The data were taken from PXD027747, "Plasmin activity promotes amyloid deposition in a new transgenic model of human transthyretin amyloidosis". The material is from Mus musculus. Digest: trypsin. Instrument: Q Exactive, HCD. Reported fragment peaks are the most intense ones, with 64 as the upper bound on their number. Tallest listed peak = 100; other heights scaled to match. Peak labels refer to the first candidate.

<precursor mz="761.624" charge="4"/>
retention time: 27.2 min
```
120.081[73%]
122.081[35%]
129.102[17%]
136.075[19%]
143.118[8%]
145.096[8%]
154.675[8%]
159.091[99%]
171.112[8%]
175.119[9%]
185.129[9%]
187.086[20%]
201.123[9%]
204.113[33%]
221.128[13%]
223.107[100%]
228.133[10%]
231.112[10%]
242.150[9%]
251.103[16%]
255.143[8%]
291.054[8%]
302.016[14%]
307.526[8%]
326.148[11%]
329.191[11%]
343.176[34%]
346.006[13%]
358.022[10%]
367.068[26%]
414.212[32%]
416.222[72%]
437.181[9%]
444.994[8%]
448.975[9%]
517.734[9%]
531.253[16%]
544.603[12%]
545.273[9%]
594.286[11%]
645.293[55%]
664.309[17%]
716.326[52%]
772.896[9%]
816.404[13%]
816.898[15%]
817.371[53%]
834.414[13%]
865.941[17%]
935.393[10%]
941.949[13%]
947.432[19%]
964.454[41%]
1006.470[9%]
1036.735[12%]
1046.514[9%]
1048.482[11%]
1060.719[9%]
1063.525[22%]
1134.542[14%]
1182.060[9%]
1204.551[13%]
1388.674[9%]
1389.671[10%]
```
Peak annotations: y1 at 175.119, y3 at 329.191, y4 at 416.222, y5 at 531.253, y6 at 645.293, y7 at 716.326, y8 at 817.371, y9 at 964.454, y10 at 1063.525, b2 at 251.103, b3 at 437.181, y2-NH3 at 255.143, y9-NH3 at 947.432, a2 at 223.107, LG-CO internal at 143.118, LG internal at 171.112, SL internal at 201.123, immonium F at 120.081, immonium Y at 136.075, immonium W at 159.091
Ranking:
#1 SYWKSLGISPFHEFAEVVFTANDSGPR with an M+2 precursor (strong)
Modified residues: none; Formula: C141H201N35O41; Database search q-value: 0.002; Neutral mass: 3042.467 Da (M+2 peak)